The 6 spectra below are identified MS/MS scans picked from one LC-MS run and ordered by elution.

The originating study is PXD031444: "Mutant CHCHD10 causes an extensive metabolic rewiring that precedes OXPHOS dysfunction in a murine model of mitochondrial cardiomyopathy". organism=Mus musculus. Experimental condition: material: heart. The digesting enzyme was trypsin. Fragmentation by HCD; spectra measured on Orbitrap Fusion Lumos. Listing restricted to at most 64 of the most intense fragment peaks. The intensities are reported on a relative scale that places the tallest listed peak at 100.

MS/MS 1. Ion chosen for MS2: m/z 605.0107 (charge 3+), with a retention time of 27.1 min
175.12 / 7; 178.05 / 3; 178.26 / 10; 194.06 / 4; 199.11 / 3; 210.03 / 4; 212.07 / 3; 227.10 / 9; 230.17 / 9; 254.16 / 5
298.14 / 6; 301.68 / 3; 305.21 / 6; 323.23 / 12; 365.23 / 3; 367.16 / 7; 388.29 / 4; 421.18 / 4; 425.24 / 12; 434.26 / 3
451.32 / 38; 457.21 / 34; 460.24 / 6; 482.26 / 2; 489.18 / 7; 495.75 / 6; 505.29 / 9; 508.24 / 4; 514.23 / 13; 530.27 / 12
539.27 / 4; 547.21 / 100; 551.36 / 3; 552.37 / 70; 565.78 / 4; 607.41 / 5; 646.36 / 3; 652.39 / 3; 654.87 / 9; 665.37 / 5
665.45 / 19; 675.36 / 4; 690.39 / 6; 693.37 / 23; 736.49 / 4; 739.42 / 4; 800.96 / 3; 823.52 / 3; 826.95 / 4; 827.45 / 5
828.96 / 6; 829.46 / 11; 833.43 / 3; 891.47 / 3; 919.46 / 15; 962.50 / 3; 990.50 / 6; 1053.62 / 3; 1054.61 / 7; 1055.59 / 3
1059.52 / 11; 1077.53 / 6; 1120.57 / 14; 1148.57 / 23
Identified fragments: 552.37 y2, 451.32 y1, 693.37 b7, 1148.57 b12, 665.45 y3, 919.46 b9, 1120.57 a12, 530.27 b11-H2O++, 829.46 y14++ iso1, 1059.52 b11-H2O, 654.87 y10++, 505.29 b5, 227.10 int. PE, 828.96 y14++, 305.21 whole tag, 495.75 b10++, 990.50 b10, 1077.53 b11, 460.24 b9++, 298.14 int. PEA, 254.16 b2, 665.37 a7, 539.27 b11++, 565.78 b12-H2O++, 675.36 b7-H2O, 736.49 y4, 646.36 y10-NH3++, 962.50 a10, 199.11 int. TP, 891.47 a9, 823.52 y5
Likeliest peptide: RPGPPSTPEASAITK[TMTpro] (almost certain)
PTMs: a TMTpro tag on K15 | Precursor mass error: +2.0 ppm | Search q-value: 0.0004 | Protein's organism: Mus musculus | Neutral mass: 1812.010 Da | Residues whose order the peaks leave open: G3-P5, S6-T7, P8-E9

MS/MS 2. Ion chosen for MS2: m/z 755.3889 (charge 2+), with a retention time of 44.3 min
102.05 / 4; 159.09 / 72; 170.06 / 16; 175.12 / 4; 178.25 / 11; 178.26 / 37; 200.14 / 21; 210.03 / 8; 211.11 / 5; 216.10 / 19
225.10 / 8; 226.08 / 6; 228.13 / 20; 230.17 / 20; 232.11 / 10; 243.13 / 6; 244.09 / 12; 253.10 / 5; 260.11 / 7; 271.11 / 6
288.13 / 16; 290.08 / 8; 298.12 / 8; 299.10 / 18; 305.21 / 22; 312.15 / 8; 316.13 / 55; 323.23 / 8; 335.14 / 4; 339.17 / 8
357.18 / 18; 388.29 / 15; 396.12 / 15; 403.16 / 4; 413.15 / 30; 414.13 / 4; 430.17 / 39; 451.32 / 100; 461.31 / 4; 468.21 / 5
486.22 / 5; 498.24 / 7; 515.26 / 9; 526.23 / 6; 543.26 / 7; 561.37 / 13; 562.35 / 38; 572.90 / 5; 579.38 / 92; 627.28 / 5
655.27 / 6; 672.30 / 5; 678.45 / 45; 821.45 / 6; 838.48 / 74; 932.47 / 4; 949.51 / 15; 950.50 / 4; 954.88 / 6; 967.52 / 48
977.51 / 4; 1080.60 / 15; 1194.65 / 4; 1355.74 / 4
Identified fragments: 451.32 y1, 579.38 y2, 838.48 y4, 159.09 imm. W, 316.13 b2, 967.52 y5, 678.45 y3, 430.17 b3, 562.35 y2-NH3, 413.15 b3-NH3, 305.21 whole tag, 200.14 int. NL-CO, 228.13 int. NL, 357.18 int. ENL, 288.13 a2, 1080.60 y6, 949.51 y5-H2O, 561.37 y2-H2O, 244.09 int. EN, 232.11 int. C[Carbamidomethyl]V-CO, 515.26 a4, 339.17 int. ENL-H2O, 290.08 int. EC[Carbamidomethyl], 298.12 b2-H2O, 260.11 int. C[Carbamidomethyl]V, 543.26 b4, 243.13 int. LE, 655.27 b5-NH3, 821.45 y4-NH3, 526.23 b4-NH3, 226.08 int. EN-H2O, 672.30 b5, 486.22 int. ENLE, 102.05 imm. E, 403.16 int. LEC[Carbamidomethyl], 950.50 y5-NH3, 1194.65 y7
Likeliest peptide: WENLEC[Carbamidomethyl]VQK[TMTpro] (almost certain)
PTMs: carbamidomethylation on C6 and a TMTpro tag on K9 | Precursor mass error: +1.0 ppm | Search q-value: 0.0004 | Protein's organism: Mus musculus | Neutral mass: 1508.763 Da | Residues whose order the peaks leave open: W1-E2

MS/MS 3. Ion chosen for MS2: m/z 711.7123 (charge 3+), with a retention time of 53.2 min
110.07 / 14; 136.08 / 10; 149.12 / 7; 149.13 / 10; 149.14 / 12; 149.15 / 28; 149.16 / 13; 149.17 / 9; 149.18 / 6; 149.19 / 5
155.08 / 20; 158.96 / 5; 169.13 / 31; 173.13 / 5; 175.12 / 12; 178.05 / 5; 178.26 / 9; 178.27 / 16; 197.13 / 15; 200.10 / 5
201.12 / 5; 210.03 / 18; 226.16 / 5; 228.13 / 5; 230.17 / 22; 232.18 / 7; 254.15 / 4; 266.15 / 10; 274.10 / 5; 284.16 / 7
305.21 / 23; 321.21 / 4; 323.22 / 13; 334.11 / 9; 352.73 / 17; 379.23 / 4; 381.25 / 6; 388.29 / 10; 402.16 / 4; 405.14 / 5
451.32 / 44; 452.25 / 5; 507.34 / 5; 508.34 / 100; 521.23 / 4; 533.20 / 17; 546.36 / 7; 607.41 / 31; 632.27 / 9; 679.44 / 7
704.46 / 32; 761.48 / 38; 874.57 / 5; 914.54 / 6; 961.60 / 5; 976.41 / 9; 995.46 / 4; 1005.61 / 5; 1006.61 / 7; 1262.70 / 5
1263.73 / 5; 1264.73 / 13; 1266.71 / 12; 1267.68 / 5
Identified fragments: 508.34 y2, 451.32 y1, 761.48 y5, 704.46 y4, 169.13 int. PV-CO, 607.41 y3, 305.21 whole tag, 155.08 int. GP, 352.73 y4++, 533.20 b5, 197.13 int. PV, 266.15 int. PVS-H2O, 632.27 b6, 976.41 b9, 334.11 b3, 284.16 int. PVS, 381.25 y5++, 874.57 y6, 405.14 b4, 200.10 int. AQ, 228.13 int. QV, 274.10 int. SDA, 173.13 int. SI-CO, 961.60 y7, 201.12 int. SI, 254.15 int. GPV, 402.16 int. SDAQ
Likeliest peptide: MSDAQVQTDPVSIGPVGK[TMTpro] (almost certain)
PTMs: a TMTpro tag on K18 | Precursor mass error: +2.0 ppm | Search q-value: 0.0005 | Protein's organism: Mus musculus | Neutral mass: 2132.115 Da | Residues whose order the peaks leave open: M1-D3, Q7-D9, P10-V11

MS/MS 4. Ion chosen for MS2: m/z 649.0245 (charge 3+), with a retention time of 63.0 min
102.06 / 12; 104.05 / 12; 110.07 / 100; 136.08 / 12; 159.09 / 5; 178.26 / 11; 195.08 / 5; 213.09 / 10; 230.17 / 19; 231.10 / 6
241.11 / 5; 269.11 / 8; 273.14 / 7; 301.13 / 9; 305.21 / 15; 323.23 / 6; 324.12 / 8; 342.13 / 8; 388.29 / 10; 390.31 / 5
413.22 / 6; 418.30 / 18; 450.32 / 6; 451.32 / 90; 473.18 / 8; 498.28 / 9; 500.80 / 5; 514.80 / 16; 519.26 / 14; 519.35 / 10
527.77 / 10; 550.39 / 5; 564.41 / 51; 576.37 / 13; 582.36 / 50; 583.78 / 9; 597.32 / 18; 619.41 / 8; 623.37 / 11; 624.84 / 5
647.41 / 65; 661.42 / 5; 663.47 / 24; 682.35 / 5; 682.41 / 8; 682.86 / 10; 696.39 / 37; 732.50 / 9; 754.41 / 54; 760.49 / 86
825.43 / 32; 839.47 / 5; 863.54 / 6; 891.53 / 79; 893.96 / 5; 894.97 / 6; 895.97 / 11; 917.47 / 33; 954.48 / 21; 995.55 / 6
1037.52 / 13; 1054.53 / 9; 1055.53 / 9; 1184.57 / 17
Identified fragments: 110.07 imm. H, 451.32 y1, 760.49 b5, 891.53 b6, 647.41 b4, 754.41 y4, 582.36 y2, 917.47 y5, 418.30 b1, 514.80 b7++, 305.21 whole tag, 519.26 y6-NH3++, 576.37 b3, 1037.52 y6-NH3, 104.05 imm. M, 136.08 imm. Y, 527.77 y6++, 519.35 b2, 1055.53 y6 iso1, 301.13 int. HY, 1054.53 y6, 732.50 a5, 619.41 a4, 269.11 int. MH, 473.18 int. HYGN[Deamidated], 273.14 int. HY-CO, 863.54 a6, 241.11 int. MH-CO, 624.84 b9++, 682.35 b10++, 390.31 a1
Likeliest peptide: [TMTpro]-LTGAIMHYGN[Deamidated]MK[TMTpro] (almost certain)
PTMs: a TMTpro tag on the N-terminus, deamidation on N10 and a TMTpro tag on K12 | Precursor mass error: +3.0 ppm | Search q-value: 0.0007 | Protein's organism: Mus musculus | Neutral mass: 1944.052 Da | Residues whose order the peaks leave open: none

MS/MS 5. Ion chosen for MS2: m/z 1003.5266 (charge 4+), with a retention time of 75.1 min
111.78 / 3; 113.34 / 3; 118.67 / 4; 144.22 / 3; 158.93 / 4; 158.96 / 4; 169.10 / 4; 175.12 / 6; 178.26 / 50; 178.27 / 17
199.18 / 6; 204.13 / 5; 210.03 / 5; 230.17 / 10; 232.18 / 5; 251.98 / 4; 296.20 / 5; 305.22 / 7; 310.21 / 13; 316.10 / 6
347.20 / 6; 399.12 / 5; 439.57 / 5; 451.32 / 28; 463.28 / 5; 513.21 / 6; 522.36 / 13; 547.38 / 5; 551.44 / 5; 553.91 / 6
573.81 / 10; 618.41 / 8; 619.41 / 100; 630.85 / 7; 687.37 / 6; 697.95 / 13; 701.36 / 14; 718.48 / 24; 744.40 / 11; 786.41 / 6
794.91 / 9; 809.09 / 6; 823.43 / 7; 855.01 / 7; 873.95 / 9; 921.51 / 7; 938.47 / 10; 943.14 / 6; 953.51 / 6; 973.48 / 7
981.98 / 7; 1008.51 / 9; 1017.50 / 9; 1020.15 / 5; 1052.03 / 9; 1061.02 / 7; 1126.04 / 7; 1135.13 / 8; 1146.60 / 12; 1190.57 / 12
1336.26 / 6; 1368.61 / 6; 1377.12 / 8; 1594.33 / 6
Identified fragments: 619.41 y3, 451.32 y1, 718.48 y4, 522.36 y2, 310.21 y3++, 1146.60 b7, 744.40 b10++, 938.47 b14++, 573.81 b7++, 1008.51 b16-H2O++, 794.91 b11++, 873.95 b13++, 1052.03 b17-H2O++, 1017.50 b16++, 1377.12 b23++, 973.48 b15-NH3++, 981.98 b15++, 305.22 whole tag, 823.43 b12++, 1061.02 b17++, 687.37 b9++, 786.41 b11-NH3++, 1368.61 b23-NH3++, 296.20 int. VVP, 169.10 int. PA
Likeliest peptide: [TMTpro]-RAEQIEDINNTGTESASEEGDDSLLITVVPAK[TMTpro] selected as M+1 (highly likely)
PTMs: a TMTpro tag on the N-terminus and a TMTpro tag on K32 | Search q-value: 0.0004 | Protein's organism: Mus musculus | Neutral mass: 4010.077 Da (M+1 peak) | Residues whose order the peaks leave open: R1-D7, I8-N9, E18-S23, L24-V28

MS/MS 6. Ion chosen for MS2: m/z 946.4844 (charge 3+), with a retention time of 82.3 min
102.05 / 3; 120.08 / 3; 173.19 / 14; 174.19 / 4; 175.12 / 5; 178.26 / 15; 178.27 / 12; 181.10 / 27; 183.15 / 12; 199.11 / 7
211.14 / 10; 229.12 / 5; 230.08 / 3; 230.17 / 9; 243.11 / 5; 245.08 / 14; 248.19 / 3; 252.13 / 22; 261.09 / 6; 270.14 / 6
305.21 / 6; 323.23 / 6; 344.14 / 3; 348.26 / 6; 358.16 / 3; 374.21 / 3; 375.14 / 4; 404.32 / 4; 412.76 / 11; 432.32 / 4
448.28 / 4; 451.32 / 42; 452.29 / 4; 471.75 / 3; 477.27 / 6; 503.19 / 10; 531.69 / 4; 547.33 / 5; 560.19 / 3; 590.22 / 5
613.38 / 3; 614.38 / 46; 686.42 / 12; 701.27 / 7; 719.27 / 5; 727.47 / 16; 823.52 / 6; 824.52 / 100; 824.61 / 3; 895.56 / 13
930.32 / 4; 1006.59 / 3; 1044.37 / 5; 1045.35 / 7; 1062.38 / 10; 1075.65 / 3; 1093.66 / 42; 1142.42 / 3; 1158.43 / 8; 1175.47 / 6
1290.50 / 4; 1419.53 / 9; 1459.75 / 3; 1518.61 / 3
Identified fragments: 824.52 y4, 614.38 y2, 451.32 y1, 1093.66 y7, 181.10 int. PT-H2O, 252.13 int. PTA-H2O, 727.47 y3, 245.08 int. DE, 895.56 y5, 183.15 int. IP-CO, 412.76 y4++, 503.19 b4, 211.14 int. IP, 1062.38 b9, 1419.53 b12, 1158.43 b10-NH3, 1045.35 b9-NH3, 199.11 int. PT, 1175.47 b10, 261.09 b2, 270.14 int. PTA, 305.21 whole tag, 719.27 b6, 547.33 y7++, 1044.37 b9-H2O, 590.22 b5, 229.12 int. DI, 243.11 int. NQ, 448.28 y5++, 1290.50 b11, 930.32 b8-NH3, 375.14 b3, 344.14 int. DID, 1075.65 y7-H2O, 374.21 int. PLY, 230.08 int. ND, 358.16 int. IDE, 1518.61 b13, 102.05 imm. E
Likeliest peptide: MENQSENNDIDEVIIPTAPLYK[TMTpro] (almost certain)
PTMs: a TMTpro tag on K22 | Precursor mass error: +6.6 ppm | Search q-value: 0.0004 | Protein's organism: Mus musculus | Neutral mass: 2836.431 Da | Residues whose order the peaks leave open: M1-E2, N7-D9, P16-T17